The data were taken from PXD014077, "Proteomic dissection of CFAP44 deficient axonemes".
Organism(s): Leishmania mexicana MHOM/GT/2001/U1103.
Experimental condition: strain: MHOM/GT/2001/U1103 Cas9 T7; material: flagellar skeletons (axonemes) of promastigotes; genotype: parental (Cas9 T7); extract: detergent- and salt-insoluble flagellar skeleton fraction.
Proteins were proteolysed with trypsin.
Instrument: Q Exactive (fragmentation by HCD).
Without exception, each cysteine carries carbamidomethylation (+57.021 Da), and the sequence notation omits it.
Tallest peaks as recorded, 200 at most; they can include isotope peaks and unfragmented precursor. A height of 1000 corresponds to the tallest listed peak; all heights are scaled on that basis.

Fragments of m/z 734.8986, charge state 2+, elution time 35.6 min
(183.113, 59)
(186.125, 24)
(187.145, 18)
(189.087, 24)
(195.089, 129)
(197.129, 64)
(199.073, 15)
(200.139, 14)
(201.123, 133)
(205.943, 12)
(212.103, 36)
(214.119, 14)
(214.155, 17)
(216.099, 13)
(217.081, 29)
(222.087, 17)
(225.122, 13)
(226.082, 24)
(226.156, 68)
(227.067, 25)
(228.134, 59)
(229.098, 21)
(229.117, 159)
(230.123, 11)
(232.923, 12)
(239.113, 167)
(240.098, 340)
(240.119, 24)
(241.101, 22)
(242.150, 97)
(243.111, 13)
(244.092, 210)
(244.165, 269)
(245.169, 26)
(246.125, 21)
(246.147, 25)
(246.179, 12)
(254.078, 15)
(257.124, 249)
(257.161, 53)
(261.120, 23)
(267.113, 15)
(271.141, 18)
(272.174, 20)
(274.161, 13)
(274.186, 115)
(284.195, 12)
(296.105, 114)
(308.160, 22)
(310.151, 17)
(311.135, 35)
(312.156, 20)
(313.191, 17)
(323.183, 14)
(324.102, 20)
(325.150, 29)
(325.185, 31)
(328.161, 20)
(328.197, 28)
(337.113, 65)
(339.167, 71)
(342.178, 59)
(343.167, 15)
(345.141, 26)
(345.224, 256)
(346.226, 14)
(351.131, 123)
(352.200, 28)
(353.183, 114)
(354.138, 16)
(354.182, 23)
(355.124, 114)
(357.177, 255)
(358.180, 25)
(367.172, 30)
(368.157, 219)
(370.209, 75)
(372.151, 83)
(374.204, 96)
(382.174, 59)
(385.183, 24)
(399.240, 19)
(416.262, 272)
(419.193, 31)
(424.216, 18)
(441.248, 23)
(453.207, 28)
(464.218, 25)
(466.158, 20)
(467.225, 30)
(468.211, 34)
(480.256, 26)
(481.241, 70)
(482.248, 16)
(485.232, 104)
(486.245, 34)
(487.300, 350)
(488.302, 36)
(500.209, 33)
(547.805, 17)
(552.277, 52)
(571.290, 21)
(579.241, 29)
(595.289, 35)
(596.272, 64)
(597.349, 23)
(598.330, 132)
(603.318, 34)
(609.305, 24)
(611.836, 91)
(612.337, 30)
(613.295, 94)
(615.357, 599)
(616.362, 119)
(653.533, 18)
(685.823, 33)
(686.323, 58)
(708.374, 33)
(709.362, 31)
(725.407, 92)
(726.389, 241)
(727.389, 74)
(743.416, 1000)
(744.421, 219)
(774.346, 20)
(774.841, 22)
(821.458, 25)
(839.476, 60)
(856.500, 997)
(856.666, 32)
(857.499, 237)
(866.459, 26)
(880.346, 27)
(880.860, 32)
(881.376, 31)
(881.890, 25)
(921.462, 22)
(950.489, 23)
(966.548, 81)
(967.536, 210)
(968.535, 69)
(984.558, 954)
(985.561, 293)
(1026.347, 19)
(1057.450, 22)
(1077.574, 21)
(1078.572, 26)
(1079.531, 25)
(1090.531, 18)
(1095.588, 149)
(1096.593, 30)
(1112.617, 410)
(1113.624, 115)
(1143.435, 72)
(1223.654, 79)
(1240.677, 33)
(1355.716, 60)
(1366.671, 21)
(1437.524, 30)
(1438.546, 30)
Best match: LDQQQLQQAAAVR
How sure: 99%
Monoisotopic mass: 1467.7794 Da
Precursor mass error: +2.2 ppm
Bond coverage: 10 of 12
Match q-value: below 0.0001
From protein: Uncharacterized protein (LMXM_11_0890, E9ANN3)
Protein positions: 51-63
Species: Leishmania mexicana
Precursor neutral mass: 1467.783 Da
Residues whose order the peaks leave open: L1-D2, V12-R13
Marked peaks: {"201.123": "a2", "214.119": "int(AAA)", "214.155": "int(QL-CO)", "216.099": "int(DQ-CO)", "229.117": "b2", "230.123": "b2 M+1", "242.150": "int(QL)", "244.092": "int(DQ)", "257.124": "int(QQ)", "257.161": "y2-NH3", "271.141": "int(QAA)", "274.186": "y2", "328.161": "int(QQA)", "328.197": "y3-NH3", "339.167": "b3-H2O", "342.178": "int(QAAA)", "345.224": "y3", "346.226": "y3 M+1", "357.177": "b3", "358.180": "b3 M+1", "370.209": "int(QQL)", "372.151": "int(DQQ)", "385.183": "int(QQQ)", "399.240": "y4-NH3", "416.262": "y4", "441.248": "int(LQQA)", "467.225": "b4-H2O", "468.211": "b4-NH3", "485.232": "b4", "487.300": "y5", "488.302": "y5 M+1", "500.209": "int(DQQQ)", "595.289": "b5-H2O", "596.272": "b5-NH3", "598.330": "y6-NH3", "613.295": "b5", "615.357": "y6", "616.362": "y6 M+1", "708.374": "b6-H2O", "743.416": "y7", "744.421": "y7 M+1", "839.476": "y8-NH3", "856.500": "y8", "857.499": "y8 M+1", "967.536": "y9-NH3", "968.535": "y9-NH3 M+1", "984.558": "y9", "985.561": "y9 M+1", "1095.588": "y10-NH3", "1096.593": "y10-NH3 M+1", "1112.617": "y10", "1113.624": "y10 M+1", "1223.654": "y11-NH3", "1240.677": "y11"}